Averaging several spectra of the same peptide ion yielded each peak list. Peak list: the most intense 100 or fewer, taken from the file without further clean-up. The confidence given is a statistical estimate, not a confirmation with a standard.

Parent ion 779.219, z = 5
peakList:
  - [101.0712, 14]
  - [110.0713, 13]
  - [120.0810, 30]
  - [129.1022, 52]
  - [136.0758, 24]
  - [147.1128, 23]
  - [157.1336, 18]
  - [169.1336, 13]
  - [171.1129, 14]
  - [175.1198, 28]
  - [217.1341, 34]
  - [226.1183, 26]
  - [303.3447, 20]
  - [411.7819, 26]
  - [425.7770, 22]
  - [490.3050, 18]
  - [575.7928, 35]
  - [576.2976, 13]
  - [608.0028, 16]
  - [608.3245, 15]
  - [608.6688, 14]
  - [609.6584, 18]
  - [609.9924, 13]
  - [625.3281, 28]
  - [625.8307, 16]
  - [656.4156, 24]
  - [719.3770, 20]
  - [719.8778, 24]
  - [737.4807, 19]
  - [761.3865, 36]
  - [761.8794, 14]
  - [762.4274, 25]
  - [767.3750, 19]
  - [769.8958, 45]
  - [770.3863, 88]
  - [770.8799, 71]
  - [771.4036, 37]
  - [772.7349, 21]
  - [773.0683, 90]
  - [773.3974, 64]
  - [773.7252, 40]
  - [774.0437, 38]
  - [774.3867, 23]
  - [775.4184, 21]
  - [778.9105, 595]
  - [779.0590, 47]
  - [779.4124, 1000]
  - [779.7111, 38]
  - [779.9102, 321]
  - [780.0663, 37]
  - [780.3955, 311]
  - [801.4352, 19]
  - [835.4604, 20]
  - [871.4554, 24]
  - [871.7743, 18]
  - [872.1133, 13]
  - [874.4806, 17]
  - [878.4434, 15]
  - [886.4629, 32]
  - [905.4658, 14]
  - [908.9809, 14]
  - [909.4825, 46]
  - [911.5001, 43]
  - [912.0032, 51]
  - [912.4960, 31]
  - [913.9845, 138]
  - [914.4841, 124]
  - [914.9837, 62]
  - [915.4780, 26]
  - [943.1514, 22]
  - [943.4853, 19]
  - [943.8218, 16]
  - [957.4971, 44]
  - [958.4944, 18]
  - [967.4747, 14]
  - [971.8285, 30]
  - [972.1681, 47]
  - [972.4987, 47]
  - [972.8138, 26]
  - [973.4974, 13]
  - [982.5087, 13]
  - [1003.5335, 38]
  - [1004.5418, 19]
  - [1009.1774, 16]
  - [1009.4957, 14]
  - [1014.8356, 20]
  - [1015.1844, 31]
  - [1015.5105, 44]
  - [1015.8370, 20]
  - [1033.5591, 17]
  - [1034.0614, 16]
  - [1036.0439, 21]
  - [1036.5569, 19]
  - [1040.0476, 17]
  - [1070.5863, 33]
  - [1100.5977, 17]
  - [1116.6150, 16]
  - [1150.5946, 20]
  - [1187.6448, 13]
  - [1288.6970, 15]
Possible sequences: {"NKKPVVALESTIISHGM[Oxidation]PFPQNAQTAIEVEETIRK": "90%"}
Calculated mass: 3891.0564 Da | Species: Escherichia coli | Stretches of unproven order: N1-A7, S10-I12, I13-M17, P18-F19, P20-Q21, N22-Q24, E30-R34
Peaks accounted for: {"101.0712": "imm. Q", "110.0713": "imm. H", "120.0810": "imm. F", "129.1022": "y1-H2O", "147.1128": "y1", "226.1183": "b2-NH3", "425.7770": "b8^2", "490.3050": "b9^2", "608.0028": "b17^3", "609.6584": "y16^3", "609.9924": "y16^3 iso1", "737.4807": "b7", "775.4184": "y6", "801.4352": "y14^2", "871.4554": "y23^3", "874.4806": "y7", "905.4658": "y16-NH3^2", "911.5001": "b17^2", "912.0032": "b17^2 iso1", "912.4960": "b17^2 iso2", "913.9845": "y16^2", "914.4841": "y16^2 iso1", "914.9837": "y16^2 iso2", "915.4780": "y16^2 iso3", "971.8285": "y26^3", "972.1681": "y26^3 iso1", "972.4987": "y26^3 iso2", "1003.5335": "y8", "1004.5418": "y8 iso1", "1014.8356": "y27^3", "1015.1844": "y27^3 iso1", "1015.5105": "y27^3 iso2", "1015.8370": "y27^3 iso3", "1033.5591": "b19^2", "1034.0614": "b19^2 iso1", "1036.0439": "y18^2", "1036.5569": "y18^2 iso1", "1100.5977": "y19-H2O^2", "1116.6150": "y9", "1187.6448": "y10", "1288.6970": "y11"}

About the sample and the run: The sample was prepared from Escherichia coli. Tandem mass spectra were obtained by HCD.